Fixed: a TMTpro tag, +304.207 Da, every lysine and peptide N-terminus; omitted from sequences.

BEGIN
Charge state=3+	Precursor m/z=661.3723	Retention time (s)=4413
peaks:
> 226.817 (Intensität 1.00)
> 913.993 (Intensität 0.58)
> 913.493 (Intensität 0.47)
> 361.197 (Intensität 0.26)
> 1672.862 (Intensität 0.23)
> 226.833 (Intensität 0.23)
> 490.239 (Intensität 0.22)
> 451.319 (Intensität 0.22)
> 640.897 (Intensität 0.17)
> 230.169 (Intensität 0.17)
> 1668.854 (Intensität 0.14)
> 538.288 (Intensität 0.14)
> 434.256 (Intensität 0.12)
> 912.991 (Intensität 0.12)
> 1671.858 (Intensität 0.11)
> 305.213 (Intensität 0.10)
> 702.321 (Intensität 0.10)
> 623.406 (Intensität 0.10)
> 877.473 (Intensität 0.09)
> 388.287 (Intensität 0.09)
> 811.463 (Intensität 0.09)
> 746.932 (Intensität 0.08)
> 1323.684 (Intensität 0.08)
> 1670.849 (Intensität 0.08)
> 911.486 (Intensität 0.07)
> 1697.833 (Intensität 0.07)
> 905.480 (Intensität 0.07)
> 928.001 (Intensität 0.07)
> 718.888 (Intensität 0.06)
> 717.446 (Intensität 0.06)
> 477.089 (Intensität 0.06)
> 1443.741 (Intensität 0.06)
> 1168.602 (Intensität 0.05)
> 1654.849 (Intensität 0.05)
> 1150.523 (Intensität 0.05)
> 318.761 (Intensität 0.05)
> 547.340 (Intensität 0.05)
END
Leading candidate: ELLGMKPDEWR, high
Mods: only the fixed ones
Molecular formula: C77[13C]14H146N18[15N]4O24S
Monoisotopic mass: 1981.0952 Da
Precursor error: -0.1 ppm
Intensity explained: 22%
Bonds covered: 6 of 10
Measured neutral mass: 1981.095 Da
Order taken from the database: L3-G4, M5-K6, P7-D8, W10-R11
Ion assignments: 361.197 y2, 490.239 y3, 702.321 y5, 434.256 b1, 547.340 b2, 717.446 b4, 640.897 b6 2+, 746.932 b8 2+, 811.463 b9 2+, 305.213 intact tag

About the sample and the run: Protease: trypsin. Acquisition instrument: Orbitrap Fusion Lumos.